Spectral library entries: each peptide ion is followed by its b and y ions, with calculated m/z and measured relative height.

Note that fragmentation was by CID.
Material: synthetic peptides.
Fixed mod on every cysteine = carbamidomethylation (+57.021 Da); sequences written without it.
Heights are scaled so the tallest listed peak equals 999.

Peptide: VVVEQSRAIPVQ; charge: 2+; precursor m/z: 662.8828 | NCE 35
343.198 480 y(3)
456.282 20 y(4)
589.848 10 b(11)^2
798.447 10 b(7)
869.484 20 b(8)
982.568 999 b(9)
1178.689 30 b(11)

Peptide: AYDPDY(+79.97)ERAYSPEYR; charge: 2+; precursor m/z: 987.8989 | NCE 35
338.182 60 y(2)
521.259 10 y(8)^2
564.278 40 y(4)
651.310 40 y(5)
707.295 120 y(10)^2
764.809 120 y(11)^2
805.244 20 b(6)
813.335 999 y(12)^2
870.849 50 y(13)^2
885.410 30 y(7)
934.287 20 b(7)
952.380 20 y(14)^2
1041.511 10 y(8)
1090.388 10 b(8)
1324.488 30 b(10)
1411.520 10 b(11)
1637.616 40 b(13)
1800.679 10 b(14)

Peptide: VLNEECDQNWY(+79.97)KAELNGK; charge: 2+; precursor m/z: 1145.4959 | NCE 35
318.177 20 y(3)
327.203 10 b(3)
431.261 589 y(4)
456.245 90 b(4)
560.304 400 y(5)
585.288 170 b(5)
594.776 10 y(9)^2
631.341 579 y(6)
651.798 10 y(10)^2
715.827 50 y(11)^2
745.319 70 b(6)
759.436 559 y(7)
830.329 40 b(12)^2
853.356 160 y(13)^2
860.345 589 b(7)
865.848 60 b(13)^2
917.877 120 y(14)^2
930.369 230 b(14)^2
982.398 230 y(15)^2
986.911 160 b(15)^2
988.404 170 b(8)
1002.466 699 y(8)
1039.420 999 y(16)^2
1043.932 90 b(16)^2
1072.443 120 b(17)^2
1095.962 140 y(17)^2
1102.447 190 b(9)
1188.545 420 y(9)
1288.526 270 b(10)
1302.588 440 y(10)
1430.646 180 y(11)
1531.556 260 b(11)
1545.673 180 y(12)
1659.651 110 b(12)
1705.704 230 y(13)
1730.688 240 b(13)
1834.747 60 y(14)
1859.731 649 b(14)
1972.815 500 b(15)

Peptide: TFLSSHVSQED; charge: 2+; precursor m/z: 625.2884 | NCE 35
249.123 100 b(2)
263.087 50 y(2)
357.656 10 y(6)^2
362.207 50 b(3)
391.146 50 y(3)
401.172 20 y(7)^2
430.219 20 b(8)^2
444.688 20 y(8)^2
449.239 30 b(4)
478.178 80 y(4)
494.248 60 b(9)^2
501.230 150 y(9)^2
536.271 110 b(5)
558.770 999 b(10)^2
574.765 40 y(10)^2
577.246 80 y(5)
673.330 20 b(6)
714.305 20 y(6)
772.399 120 b(7)
801.337 40 y(7)
859.431 120 b(8)
888.369 180 y(8)
987.489 190 b(9)
1001.453 250 y(9)
1116.532 10 b(10)

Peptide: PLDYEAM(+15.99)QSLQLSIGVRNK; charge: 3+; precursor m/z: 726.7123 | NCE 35
211.144 10 b(2)
326.171 100 b(3)
387.235 20 y(7)^2
417.257 30 y(3)
443.777 40 y(8)^2
489.234 30 b(4)
507.806 30 y(9)^2
516.325 30 y(4)
564.348 30 y(10)^2
573.347 110 y(5)
607.864 40 y(11)^2
618.277 90 b(5)
671.894 50 y(12)^2
686.431 60 y(6)
689.314 60 b(6)
745.411 40 y(13)^2
773.463 100 y(7)
780.930 220 y(14)^2
836.349 40 b(7)
845.451 170 y(15)^2
886.547 50 y(8)
926.983 290 y(16)^2
959.491 20 b(17)^2
964.408 20 b(8)
984.496 999 y(17)^2
1014.605 40 y(9)
1016.512 30 b(18)^2
1041.038 160 y(18)^2
1051.440 20 b(9)
1164.524 20 b(10)
1292.583 20 b(11)

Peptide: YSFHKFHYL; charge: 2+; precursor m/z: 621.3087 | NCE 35
251.103 28 b(2)
268.119 14 b(4)^2
290.150 14 y(4)^2
295.165 141 y(2)
332.166 42 b(5)^2
422.727 127 y(6)^2
432.224 98 y(3)
474.230 239 b(7)^2
496.261 281 y(7)^2
535.230 84 b(4)
539.777 169 y(8)^2
555.761 999 b(8)^2
579.293 225 y(4)
663.325 113 b(5)
707.388 141 y(5)
810.393 70 b(6)
844.446 127 y(6)
947.452 211 b(7)
991.515 28 y(7)

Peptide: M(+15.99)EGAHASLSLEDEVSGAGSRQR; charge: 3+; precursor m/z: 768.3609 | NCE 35
334.107 51 b(3)
405.144 51 b(4)
407.182 51 b(8)^2
450.698 51 b(9)^2
459.279 128 y(3)
507.240 51 b(10)^2
523.771 205 y(10)^2
542.203 128 b(5)
546.311 51 y(4)
581.284 77 y(11)^2
603.332 77 y(5)
613.240 102 b(6)
629.274 51 b(12)^2
645.805 179 y(12)^2
674.369 77 y(6)
693.796 128 b(13)^2
700.272 128 b(7)
702.347 154 y(13)^2
731.391 102 y(7)
743.330 102 b(14)^2
745.863 538 y(14)^2
802.405 384 y(15)^2
813.356 51 b(8)
815.357 26 b(16)^2
818.423 26 y(8)
845.921 717 y(16)^2
850.875 51 b(17)^2
879.386 51 b(18)^2
881.440 999 y(17)^2
900.388 51 b(9)
917.491 51 y(9)
922.902 26 b(19)^2
949.969 871 y(18)^2
985.488 154 y(19)^2
1000.953 77 b(20)^2
1013.999 512 y(20)^2
1046.534 77 y(10)
1064.982 77 b(21)^2
1078.520 102 y(21)^2
1257.542 51 b(12)

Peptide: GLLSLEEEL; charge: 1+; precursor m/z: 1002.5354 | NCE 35
484.313 50 b(5)
519.230 40 y(4)
613.356 150 b(6)
632.314 80 y(5)
719.346 80 y(6)
742.398 290 b(7)
832.430 110 y(7)
871.441 999 b(8)

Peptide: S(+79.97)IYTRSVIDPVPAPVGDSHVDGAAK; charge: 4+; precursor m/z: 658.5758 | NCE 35
218.150 10 y(2)
300.479 10 y(9)^3
346.208 80 y(4)
351.155 10 b(5)^2
384.860 50 y(12)^3
392.701 50 y(8)^2
394.671 10 b(6)^2
440.890 440 y(14)^3
444.153 100 b(3)
450.215 10 y(9)^2
461.235 60 y(5)
473.912 20 y(15)^3
478.725 100 y(10)^2
500.747 80 b(8)^2
506.263 270 y(16)^3
528.259 50 y(11)^2
544.606 20 y(17)^3
545.201 120 b(4)
558.260 480 b(9)^2
560.304 70 y(6)
576.786 999 y(12)^2
582.300 20 y(18)^3
606.787 120 b(10)^2
612.304 140 y(13)^2
615.323 20 y(19)^3
644.334 30 y(20)^3
660.831 50 y(14)^2
696.367 20 y(21)^3
697.363 40 y(7)
701.302 30 b(5)
704.847 10 b(12)^2
710.365 100 y(15)^2
724.356 10 b(20)^3
730.050 70 y(22)^3
740.366 30 b(13)^2
758.891 300 y(16)^2
762.698 20 b(21)^3
781.705 10 b(22)^3
784.395 100 y(8)
788.334 10 b(6)
788.892 80 b(14)^2
805.384 20 b(23)^3
816.405 100 y(17)^2
829.063 10 b(24)^3
838.426 10 b(15)^2
866.937 10 b(16)^2
872.947 40 y(18)^2
887.402 70 b(7)
899.422 30 y(9)
956.443 170 y(10)
1000.486 100 b(8)
1055.512 30 y(11)
1115.513 190 b(9)
1152.564 70 y(12)
1311.634 80 b(11)
1320.654 20 y(14)

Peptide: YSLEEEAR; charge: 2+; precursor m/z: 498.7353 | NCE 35
175.119 56 y(1)
246.156 141 y(2)
251.103 295 b(2)
252.624 28 y(4)^2
364.187 42 b(3)
373.688 197 y(6)^2
375.199 141 y(3)
417.204 42 y(7)^2
493.229 28 b(4)
504.241 197 y(4)
622.272 56 b(5)
633.284 605 y(5)
746.368 999 y(6)
751.314 42 b(6)
822.352 28 b(7)
833.400 211 y(7)